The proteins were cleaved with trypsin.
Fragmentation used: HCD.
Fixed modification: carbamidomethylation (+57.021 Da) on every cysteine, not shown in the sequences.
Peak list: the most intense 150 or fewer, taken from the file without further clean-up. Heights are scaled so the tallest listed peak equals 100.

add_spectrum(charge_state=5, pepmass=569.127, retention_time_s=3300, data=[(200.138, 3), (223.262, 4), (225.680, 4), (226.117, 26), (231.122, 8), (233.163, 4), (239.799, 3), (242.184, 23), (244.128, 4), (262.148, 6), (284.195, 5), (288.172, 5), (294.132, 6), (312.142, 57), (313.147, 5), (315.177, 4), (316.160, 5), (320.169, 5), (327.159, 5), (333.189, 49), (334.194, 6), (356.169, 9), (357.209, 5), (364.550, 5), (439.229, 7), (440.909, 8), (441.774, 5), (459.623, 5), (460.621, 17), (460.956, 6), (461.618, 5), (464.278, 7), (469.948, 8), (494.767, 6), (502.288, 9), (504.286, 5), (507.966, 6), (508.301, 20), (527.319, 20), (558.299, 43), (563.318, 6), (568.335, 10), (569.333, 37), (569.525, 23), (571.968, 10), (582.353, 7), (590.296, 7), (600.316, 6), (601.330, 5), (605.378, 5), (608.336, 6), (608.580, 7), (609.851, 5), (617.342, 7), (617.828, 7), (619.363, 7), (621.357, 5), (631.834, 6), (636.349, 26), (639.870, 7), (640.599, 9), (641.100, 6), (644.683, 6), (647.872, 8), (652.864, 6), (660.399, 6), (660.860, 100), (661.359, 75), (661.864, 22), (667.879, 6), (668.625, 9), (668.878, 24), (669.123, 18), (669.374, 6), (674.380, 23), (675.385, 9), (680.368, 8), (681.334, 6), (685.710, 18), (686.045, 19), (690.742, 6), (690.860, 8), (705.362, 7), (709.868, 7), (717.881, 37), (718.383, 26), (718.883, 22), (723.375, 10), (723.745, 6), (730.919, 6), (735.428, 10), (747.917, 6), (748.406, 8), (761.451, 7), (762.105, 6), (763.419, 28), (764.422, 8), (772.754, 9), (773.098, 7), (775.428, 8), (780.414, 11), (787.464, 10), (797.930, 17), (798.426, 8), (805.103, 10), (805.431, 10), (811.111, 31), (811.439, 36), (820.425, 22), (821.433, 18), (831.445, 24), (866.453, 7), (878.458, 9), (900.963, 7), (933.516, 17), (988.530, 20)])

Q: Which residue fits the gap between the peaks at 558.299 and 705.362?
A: The spacing comes out at 147.063. That corresponds to phenylalanine (F), residue mass 147.068.

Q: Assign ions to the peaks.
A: 284.20 b3, 315.18 y2-H2O, 316.16 y2-NH3, 333.19 y2, 334.19 y2 iso1, 357.21 int(LKD), 439.23 int(KYF), 440.91 y10+++, 469.95 b12+++, 507.97 b13+++, 527.32 b5, 558.30 y4, 582.35 b10-NH3++, 600.32 y14+++, 647.87 b11++, 660.86 y10++, 661.36 y10++ iso1, 661.86 y10++ iso2, 674.38 b6, 675.39 b6 iso1, 685.71 y16+++, 686.05 y16+++ iso1, 705.36 y5, 717.88 y11++, 718.38 y11++ iso1, 718.88 y11++ iso2, 761.45 b13++, 762.11 b19+++, 763.42 int(PARKYF), 764.42 int(PARKYF) iso1, 787.46 b7, 831.45 y13++

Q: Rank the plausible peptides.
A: GLLKDFLKKHNLNPARKYFPQWK - firm